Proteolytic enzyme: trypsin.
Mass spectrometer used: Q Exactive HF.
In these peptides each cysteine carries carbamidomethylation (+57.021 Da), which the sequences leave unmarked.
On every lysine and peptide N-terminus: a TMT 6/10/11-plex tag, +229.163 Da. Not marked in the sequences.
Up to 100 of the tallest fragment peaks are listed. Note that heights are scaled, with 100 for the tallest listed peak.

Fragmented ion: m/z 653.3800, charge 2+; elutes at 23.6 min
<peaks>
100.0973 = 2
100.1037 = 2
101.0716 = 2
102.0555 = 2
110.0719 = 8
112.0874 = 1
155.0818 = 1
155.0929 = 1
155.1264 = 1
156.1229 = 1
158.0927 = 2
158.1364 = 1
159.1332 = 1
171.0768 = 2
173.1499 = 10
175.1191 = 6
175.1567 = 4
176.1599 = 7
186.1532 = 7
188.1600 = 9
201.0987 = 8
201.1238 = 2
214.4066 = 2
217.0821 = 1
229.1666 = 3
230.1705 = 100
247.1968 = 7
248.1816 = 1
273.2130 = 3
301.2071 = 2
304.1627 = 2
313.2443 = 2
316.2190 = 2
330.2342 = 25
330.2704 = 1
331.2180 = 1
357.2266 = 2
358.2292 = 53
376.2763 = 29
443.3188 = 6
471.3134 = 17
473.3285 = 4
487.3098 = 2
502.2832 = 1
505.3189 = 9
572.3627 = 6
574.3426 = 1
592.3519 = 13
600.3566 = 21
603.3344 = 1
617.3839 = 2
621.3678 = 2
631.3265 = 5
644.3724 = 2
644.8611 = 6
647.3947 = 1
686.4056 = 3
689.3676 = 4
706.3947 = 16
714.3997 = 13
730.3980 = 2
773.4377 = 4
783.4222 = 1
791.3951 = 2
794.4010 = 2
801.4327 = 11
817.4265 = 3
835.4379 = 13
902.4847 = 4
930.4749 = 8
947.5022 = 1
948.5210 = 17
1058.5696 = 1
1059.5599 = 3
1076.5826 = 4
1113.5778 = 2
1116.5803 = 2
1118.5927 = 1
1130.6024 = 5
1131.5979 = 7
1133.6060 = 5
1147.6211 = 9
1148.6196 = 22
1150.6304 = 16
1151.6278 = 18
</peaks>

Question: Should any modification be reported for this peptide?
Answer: Negative.

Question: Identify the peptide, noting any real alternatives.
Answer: QLENSEK
Estimated confidence: very high

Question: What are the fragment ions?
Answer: immonium Q = 101.0716; immonium E = 102.0555; int SE = 217.0821; tag ion = 230.1705; a1+ = 330.2342; b1+ = 358.2292; y1+ = 376.2763; a2+ = 443.3188; b2+ = 471.3134; y2-H2O+ = 487.3098; y2+ = 505.3189; a3+ = 572.3627; y3-H2O+ = 574.3426; y3+ = 592.3519; b3+ = 600.3566; p-H2O++ = 644.3724; p-NH3++ = 644.8611; a4+ = 686.4056; y4-NH3+ = 689.3676; y4+ = 706.3947; b4+ = 714.3997; a5+ = 773.4377; b5-H2O+ = 783.4222; b5+ = 801.4327; y5-H2O+ = 817.4265; y5+ = 835.4379; a6+ = 902.4847; b6+ = 930.4749; y6+ = 948.5210

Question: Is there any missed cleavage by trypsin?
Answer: The peptide contains none.

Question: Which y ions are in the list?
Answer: y1, y2, y3, y4, y5 and y6.